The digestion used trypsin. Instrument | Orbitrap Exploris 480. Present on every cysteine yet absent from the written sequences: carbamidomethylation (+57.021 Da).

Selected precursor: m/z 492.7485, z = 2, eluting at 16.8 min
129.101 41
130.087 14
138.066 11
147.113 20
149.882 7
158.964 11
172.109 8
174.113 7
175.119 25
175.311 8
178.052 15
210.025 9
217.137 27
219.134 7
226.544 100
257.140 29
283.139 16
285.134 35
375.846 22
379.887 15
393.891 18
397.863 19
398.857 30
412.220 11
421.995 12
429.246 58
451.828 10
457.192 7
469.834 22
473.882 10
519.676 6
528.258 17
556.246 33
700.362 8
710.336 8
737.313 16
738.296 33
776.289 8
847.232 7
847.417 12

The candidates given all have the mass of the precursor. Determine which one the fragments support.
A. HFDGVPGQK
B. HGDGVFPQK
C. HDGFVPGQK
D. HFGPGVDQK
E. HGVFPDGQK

Answer: A
Looking at matched b and y ions, we get 7 for A, 3 for B, 5 for C, 5 for D and 3 for E.

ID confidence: 99%
Identified fragments:
429.246: y4
129.101: y1-H2O
285.134: b2
556.246: b5
257.140: a2
147.113: y1
528.258: a5
283.139: int. PGQ
130.087: y1-NH3
847.417: y8
412.220: y4-NH3
700.362: y7
710.336: b7